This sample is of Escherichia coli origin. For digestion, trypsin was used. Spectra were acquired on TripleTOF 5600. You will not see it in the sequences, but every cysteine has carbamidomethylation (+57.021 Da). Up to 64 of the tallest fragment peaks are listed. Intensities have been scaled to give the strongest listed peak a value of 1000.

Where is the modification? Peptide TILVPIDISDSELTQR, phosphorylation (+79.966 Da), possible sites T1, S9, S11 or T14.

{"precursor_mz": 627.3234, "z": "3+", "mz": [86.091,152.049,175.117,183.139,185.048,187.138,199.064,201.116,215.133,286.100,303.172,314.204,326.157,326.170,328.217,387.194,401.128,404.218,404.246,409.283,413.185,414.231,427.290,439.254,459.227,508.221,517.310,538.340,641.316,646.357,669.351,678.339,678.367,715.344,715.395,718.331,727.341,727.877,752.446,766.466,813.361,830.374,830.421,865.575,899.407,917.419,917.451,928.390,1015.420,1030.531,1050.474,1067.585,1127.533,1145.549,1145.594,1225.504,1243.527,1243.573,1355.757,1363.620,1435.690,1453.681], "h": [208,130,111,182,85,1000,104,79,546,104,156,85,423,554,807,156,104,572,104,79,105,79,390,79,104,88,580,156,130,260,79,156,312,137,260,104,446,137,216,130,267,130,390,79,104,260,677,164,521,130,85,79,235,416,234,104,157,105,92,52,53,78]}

Site assignment: S11 (TILVPIDISDS[Phospho]ELTQR). ion(s): y6 at 813.361, y7 at 928.390 and b10 at 1067.585 | fits: S11 | does not fit: S9. Checked against y3 at 404.218, y4 at 517.310 and y5 at 646.357: S11 fits, no fit for T14. Evidence: b3 at 328.217, y12^2 at 727.341 and y8 at 1015.420. Fits S11. Does not fit T1.

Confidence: 98%
Marked peaks:
b3 328.217
y4 517.310
y3 404.218
int(PID) 326.170
y8 1015.420
y12^2 727.341
y10-H3PO4 1145.549
b4 427.290
y6 813.361
y5 646.357
y8-H3PO4 917.419
b7 752.446
y7 928.390
y10 1243.527
y2 303.172
y3-NH3 387.194
y12-H3PO4^2 678.339
y13-H3PO4^2 727.877
int(PIDISD) 641.316
y9-H3PO4 1030.531
y1 175.117
y8-H3PO4^2 459.227
y12-H2O^2 718.331
y10-H2O 1225.504
b4-H2O 409.283
int(PIDI) 439.254
b10 1067.585
y12 1453.681
b12 1363.620